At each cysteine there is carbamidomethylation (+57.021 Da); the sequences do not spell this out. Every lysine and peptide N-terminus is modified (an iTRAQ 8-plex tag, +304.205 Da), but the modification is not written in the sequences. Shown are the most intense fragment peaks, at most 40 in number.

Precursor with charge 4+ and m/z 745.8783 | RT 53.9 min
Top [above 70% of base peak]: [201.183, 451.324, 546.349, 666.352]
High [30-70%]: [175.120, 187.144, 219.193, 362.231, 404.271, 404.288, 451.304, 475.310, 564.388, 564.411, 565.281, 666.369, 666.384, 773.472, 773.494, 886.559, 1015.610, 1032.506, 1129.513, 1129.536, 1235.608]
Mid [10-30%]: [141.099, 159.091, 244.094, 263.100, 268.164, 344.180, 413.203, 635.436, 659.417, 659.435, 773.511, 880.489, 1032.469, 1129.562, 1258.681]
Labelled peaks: 159.091: imm W; 175.120: y1; 404.288: b1; 413.203: internal-PSEV; 565.281: y9++; 666.369: b3; 880.489: b5; 1032.506: y8; 1129.536: y9; 1235.608: b9-H2O
ID: VFDVDSNATIATLEAPPSEVWQMR (probable)
Formula: C125[13C]7H206N33[15N]O42S | Intensity explained: 24% | Bonds covered: 6 of 23 | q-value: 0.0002 | Observed mass: 2979.484 Da | Order taken from the database: F2-D3, V4-D5, S6-A15, P17-M23

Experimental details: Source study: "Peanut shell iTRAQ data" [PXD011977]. The sample was sourced from Arachis hypogaea. Sample details: run type: fraction series; material: shell; extract: high-pH reversed-phase peptide fraction; itraq channels: mixed treatment conditions. Peptides were generated by digestion with trypsin. Spectra from TripleTOF 5600.